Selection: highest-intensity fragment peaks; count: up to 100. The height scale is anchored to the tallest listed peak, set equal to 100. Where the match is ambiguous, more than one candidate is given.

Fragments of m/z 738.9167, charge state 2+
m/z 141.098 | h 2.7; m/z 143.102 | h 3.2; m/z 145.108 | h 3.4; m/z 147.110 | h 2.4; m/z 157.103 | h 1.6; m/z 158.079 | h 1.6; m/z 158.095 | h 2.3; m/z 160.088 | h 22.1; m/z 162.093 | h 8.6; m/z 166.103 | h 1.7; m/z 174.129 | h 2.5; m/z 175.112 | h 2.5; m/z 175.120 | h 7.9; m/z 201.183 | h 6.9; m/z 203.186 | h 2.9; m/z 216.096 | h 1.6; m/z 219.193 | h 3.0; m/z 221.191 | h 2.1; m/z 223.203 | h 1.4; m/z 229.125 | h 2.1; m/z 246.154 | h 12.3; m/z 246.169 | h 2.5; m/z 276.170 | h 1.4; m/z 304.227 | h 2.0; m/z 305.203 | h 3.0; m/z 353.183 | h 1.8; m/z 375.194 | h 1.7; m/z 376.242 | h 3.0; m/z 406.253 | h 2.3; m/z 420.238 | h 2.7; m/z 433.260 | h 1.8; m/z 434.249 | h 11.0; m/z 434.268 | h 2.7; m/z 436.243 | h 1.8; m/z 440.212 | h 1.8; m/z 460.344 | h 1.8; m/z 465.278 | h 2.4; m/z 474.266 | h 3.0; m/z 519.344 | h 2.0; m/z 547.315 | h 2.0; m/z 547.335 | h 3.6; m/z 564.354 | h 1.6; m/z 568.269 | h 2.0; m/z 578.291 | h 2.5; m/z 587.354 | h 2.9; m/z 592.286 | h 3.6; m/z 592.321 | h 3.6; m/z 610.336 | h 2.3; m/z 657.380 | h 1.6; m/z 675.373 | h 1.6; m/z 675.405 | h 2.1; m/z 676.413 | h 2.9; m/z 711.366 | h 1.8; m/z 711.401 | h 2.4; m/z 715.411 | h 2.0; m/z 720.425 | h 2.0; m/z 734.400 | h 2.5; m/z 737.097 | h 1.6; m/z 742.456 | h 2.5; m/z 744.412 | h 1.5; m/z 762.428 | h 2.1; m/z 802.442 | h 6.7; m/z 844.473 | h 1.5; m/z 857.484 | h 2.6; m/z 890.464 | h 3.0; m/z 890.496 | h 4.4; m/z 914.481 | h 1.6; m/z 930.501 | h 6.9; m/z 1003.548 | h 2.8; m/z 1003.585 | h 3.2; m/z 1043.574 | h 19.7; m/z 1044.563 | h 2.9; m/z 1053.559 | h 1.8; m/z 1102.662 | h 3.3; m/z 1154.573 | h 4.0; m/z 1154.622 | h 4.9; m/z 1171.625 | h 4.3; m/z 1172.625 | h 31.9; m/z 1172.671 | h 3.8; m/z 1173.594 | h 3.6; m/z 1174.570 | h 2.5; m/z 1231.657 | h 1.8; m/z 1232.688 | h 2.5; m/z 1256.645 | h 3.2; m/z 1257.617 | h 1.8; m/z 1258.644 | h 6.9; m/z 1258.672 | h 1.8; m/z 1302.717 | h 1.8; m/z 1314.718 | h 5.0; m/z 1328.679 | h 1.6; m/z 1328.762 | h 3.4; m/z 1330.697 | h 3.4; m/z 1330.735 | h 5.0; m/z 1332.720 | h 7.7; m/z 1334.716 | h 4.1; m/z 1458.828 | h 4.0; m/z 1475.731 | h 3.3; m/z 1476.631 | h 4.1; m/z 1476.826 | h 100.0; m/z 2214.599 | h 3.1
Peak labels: 158.095 y1-NH3, 175.120 y1, 229.125 y2-NH3, 246.154 y2, 375.194 y3, 406.253 a1, 434.249 b1, 474.266 y4, 519.344 a2, 547.335 b2, 587.354 y5, 657.380 b3-H2O, 675.405 b3, 715.411 y6, 744.412 b4-H2O, 762.428 b4, 802.442 y7, 890.496 b5, 930.501 y8, 1003.585 b6, 1043.574 y9, 1102.662 b7, 1302.717 b9, 1476.826 precursor
Peptide: (+304.21)-ELQSQIVEAR, near certain, 99%
PTMs: an iTRAQ 8-plex tag on the N-terminus | Formula: C56[13C]7H109N18[15N]O21 | Precursor error: -4.2 ppm | Explained intensity: 44% | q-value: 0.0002 | Protein match: Dolichol-phosphate mannosyltransferase subunit 3 (Dpm3, Q9D1Q4) | Location: 73-82 | Organism: Mus musculus | Measured neutral mass: 1475.819 Da | Residues whose order the peaks leave open: none

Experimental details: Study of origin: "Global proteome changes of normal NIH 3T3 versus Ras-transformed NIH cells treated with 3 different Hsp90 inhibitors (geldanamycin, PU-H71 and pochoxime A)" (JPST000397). Source species: Mus musculus. The sample: material: cultured fibroblast cells; time: 24 h treatment; medium: DMEM with 10% fetal bovine serum; mixed in run: normal NIH-3T3 and Ras-transformed NIH-3T3 cells treated with vehicle (DMSO), geldanamycin, PU-H71 or pochoxime A. Enzyme: trypsin. Acquired on TripleTOF 5600.